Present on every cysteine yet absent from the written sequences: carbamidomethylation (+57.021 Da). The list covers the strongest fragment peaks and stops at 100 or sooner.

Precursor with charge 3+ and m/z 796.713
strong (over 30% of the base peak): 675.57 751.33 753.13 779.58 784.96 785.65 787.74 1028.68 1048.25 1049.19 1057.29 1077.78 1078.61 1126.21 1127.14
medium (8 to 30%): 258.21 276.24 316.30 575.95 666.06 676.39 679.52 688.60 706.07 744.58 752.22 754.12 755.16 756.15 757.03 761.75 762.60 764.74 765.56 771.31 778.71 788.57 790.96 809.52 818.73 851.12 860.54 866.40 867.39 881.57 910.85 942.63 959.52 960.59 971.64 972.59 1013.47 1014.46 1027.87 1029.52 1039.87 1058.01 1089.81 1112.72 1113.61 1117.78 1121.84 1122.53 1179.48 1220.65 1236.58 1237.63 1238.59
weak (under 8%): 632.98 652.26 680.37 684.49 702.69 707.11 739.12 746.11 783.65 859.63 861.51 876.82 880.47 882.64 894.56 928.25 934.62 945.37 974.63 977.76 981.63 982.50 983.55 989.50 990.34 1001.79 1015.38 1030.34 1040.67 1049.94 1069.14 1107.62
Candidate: HPVISQSEVFNHFLTCTDEK, 99%
Mods: only the fixed ones
Theoretical neutral mass: 2387.1216 Da
Explained intensity: 41%
Ions assigned:
ion	m/z
y_2-H2O	258.21
y_2	276.24
y_9^2	575.95
y_5	652.26
b_12-H2O^2	679.52
b_12^2	688.60
y_19^3	751.33
y_6	753.13
y_12^2	756.15
b_13^2	761.75
precursor-H2O^3	790.96
b_14-H2O^2	809.52
b_14^2	818.73
y_7	866.40
y_7+i	867.39
y_15^2	928.25
b_9-H2O	959.52
b_9-H2O+i	960.59
y_16^2	971.64
y_8	1013.47
y_8+i	1014.46
y_17^2	1027.87
b_18-H2O^2	1048.25
b_18^2	1057.29
y_18^2	1077.78
b_19-H2O^2	1112.72
b_19^2	1121.84
y_19^2	1126.21
b_11-H2O	1220.65

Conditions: The sample under study is from Magallana gigas. Proteolysis was carried out with trypsin. The fragment scans are low resolution (about ±0.5 m/z).